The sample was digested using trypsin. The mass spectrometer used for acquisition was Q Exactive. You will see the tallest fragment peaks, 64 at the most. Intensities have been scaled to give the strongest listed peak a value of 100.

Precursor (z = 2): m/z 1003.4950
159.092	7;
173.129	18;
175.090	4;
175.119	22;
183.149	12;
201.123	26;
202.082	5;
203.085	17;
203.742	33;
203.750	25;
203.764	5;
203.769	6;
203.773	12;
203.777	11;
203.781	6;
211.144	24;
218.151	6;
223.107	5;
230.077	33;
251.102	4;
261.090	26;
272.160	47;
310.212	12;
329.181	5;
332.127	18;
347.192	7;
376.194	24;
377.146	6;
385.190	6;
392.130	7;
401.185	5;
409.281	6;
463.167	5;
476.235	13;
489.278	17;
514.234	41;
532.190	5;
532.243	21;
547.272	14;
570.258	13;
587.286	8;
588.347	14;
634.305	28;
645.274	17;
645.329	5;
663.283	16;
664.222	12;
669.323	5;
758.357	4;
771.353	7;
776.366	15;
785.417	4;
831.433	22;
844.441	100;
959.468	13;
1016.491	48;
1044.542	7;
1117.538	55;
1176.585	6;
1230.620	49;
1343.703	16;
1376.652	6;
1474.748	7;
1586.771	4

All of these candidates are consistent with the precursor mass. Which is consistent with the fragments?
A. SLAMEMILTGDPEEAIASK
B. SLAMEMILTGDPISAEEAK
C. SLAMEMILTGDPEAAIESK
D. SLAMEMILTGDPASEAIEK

B, SLAMEMILTGDPISAEEAK.

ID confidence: 99%
Assignments:
218.15: y2
347.19: y3
476.24: y4
547.27: y5
634.31: y6
844.44: y8
959.47: y9
1016.49: y10
1117.54: y11
1230.62: y12
1343.70: y13
1474.75: y14
201.12: b2
272.16: b3
532.24: b5
663.28: b6
776.37: b7
329.18: y3-H2O
1586.77: y15-NH3
385.19: b4-H2O
514.23: b5-H2O
645.27: b6-H2O
758.36: b7-H2O
173.13: a2
175.09: int. AM-CO
183.15: int. PI-CO
203.09: int. AM
211.14: int. PI
261.09: int. ME
332.13: int. AME
392.13: int. MEM
463.17: int. AMEM